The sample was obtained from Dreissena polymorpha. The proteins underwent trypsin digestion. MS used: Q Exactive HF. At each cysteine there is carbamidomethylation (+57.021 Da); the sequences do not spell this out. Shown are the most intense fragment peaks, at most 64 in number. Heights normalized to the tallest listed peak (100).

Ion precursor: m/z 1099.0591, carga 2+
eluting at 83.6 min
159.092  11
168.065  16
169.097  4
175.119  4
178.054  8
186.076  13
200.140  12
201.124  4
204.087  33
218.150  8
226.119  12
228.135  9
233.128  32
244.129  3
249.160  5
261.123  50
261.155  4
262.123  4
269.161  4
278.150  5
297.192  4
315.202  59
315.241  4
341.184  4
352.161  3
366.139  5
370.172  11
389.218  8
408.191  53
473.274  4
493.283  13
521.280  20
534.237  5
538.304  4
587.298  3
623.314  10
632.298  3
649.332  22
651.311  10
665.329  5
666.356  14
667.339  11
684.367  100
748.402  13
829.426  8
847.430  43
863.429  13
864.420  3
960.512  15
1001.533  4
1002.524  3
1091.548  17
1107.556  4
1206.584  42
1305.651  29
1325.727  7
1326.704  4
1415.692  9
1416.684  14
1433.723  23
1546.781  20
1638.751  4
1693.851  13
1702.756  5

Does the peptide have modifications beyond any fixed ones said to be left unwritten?
No, nothing to report.

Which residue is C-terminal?
The residue is lysine (K).

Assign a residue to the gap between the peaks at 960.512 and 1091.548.
The step is 131.036; methionine (M) has residue mass 131.040 and matches it.

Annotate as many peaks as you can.
y7 684.37, y3 315.20, internal PYF 408.19, internal PY 261.12, y8 847.43, y11 1206.58, internal PY-CO 233.13, y12 1305.65, y13 1433.72, internal PYFLQ 649.33, internal PYFL 521.28, y14 1546.78, y10 1091.55, y9 960.51, y13-NH3 1416.68, y7-H2O 666.36, internal PYFLQV 748.40, y15 1693.85, b3-H2O 226.12, y2-H2O 200.14, internal PNGT 370.17, y7-NH3 667.34, b6 651.31, y13-H2O 1415.69, internal QV 228.14, y8-H2O 829.43, y2 218.15, internal FLQ 389.22, y2-NH3 201.12, y5 473.27, b4 341.18, y3-H2O 297.19, internal PA 169.10, b3 244.13

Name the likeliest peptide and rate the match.
SGVPYFLQVDMLYPNGTPAK
Estimated probability: 0.99
Other possibilities: none in contention

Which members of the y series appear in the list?
y2, y3, y5, y7, y8, y9, y10, y11, y12, y13, y14 and y15.

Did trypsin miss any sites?
No missed cleavages.

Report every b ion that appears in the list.
b3, b4 and b6.

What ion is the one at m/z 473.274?
m/z 473.274 represents y5, namely the last 5 residues (GTPAK), charge 1+.